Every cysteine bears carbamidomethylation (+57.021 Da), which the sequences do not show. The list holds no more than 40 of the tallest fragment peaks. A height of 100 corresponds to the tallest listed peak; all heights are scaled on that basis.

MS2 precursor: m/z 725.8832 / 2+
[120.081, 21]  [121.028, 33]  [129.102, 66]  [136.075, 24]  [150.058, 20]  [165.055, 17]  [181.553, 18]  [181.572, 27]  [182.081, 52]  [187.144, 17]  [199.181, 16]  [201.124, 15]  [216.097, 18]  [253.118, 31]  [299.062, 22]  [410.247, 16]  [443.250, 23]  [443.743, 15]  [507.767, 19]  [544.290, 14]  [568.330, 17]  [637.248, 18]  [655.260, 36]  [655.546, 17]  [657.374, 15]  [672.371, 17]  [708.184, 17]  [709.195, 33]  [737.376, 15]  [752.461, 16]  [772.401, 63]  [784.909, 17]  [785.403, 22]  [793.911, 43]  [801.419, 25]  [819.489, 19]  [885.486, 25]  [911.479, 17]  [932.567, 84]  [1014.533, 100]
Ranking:
- NVKMALDIEIAAY: 99%
PTMs: none | Formula: C65H107N15O20S | Calculated mass: 1449.7538 Da | Backbone bonds with an ion: 7 of 12 | Residues whose order the peaks leave open: N1-A5, I10-A11
Interpreted peaks: b9 = 1014.533, b7 = 772.401, y1 = 182.081, y2 = 253.118, b8 = 885.486, imm(Y) = 136.075, b8++ = 443.250, b9++ = 507.767, b6 = 657.374, b5 = 544.290

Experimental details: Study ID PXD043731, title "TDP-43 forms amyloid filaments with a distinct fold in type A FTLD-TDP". The biological source of the sample is Homo sapiens. The digest was prepared with chymotrypsin. Fragmentation by HCD; spectra measured on Orbitrap Eclipse.